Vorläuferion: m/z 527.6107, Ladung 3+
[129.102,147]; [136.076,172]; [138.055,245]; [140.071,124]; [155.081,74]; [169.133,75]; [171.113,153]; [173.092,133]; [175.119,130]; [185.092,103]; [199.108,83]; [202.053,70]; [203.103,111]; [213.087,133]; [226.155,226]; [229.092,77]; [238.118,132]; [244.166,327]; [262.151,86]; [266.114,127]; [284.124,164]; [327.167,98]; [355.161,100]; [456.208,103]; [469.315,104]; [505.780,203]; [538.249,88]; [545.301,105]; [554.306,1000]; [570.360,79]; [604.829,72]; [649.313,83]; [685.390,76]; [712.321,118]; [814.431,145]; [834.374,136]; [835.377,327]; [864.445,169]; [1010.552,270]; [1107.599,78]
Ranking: {"ETAATPPVEDTPKPK": "high, 99%"}
Modifications: none | Molecular formula: C69H113N17O25 | Monoisotopic mass: 1579.8094 Da | Error: +0.6 ppm | Protein match: Ribonuclease E (FRAAL1923, Q0RPG0) | Protein positions: 231-245 | Protein's organism: Frankia alni
Interpreted peaks:
mz,ion
129.10,y1-H2O
155.08,internal-TA-H2O
171.11,internal-TP-CO
173.09,internal-TA
199.11,internal-TP
203.10,a2
213.09,b2-H2O
226.16,y2-H2O
244.17,y2
284.12,b3-H2O
355.16,b4-H2O
456.21,b5-H2O
469.32,y4
505.78,y9 2+
538.25,internal-PPVED
545.30,y10-H2O 2+
554.31,y10 2+
570.36,y5
604.83,y11 2+
685.39,y6
814.43,y7
1010.55,y9
1107.60,y10

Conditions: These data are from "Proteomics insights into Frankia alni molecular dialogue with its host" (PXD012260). The sample is from Frankia alni ACN14a. Recorded for this sample: strain: ACN14a. Enzymatic digestion was performed using trypsin. Acquisition was done on Q Exactive.